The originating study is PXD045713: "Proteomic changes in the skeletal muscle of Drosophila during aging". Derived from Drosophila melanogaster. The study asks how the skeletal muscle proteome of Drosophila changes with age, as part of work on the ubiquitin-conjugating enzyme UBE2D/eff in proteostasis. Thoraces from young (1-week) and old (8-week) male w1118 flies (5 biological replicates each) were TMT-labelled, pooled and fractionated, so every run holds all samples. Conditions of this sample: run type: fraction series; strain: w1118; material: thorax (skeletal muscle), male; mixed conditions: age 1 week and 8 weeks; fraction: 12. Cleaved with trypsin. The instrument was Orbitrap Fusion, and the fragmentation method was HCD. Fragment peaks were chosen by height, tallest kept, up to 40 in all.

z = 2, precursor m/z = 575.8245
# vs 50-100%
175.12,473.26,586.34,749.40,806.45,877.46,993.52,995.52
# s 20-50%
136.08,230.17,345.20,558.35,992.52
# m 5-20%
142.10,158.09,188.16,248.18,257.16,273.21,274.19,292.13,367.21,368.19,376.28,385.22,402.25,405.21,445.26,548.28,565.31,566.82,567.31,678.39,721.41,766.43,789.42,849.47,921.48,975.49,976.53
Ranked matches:
- (+229.16)-DQLYQVR (prob. 0.99)
Mods: a TMT 6/10/11-plex tag on the N-terminus
Molecular formula: C48[13C]4H84N13[15N]O15
Share of listed intensity explained: 73%
Backbone bonds with an ion: 6 of 6
Organism: Drosophila melanogaster
Measured neutral mass: 1149.634 Da
Explained peaks: immonium Y (136.08), y1-NH3+ (158.09), y1+ (175.12), tag ion (230.17), y2-NH3+ (257.16), y2+ (274.19), internal YQ (292.13), b1+ (345.20), y3-NH3+ (385.22), y3+ (402.25), internal QLY (405.21), a2+ (445.26), b2+ (473.26), y4-NH3+ (548.28), a3+ (558.35), y4+ (565.31), parent-H2O++ (566.82), parent-NH3++ (567.31), b3+ (586.34), y5+ (678.39), a4+ (721.41), b4+ (749.40), y6-NH3+ (789.42), y6+ (806.45), a5+ (849.47), b5+ (877.46), b6+ (976.53)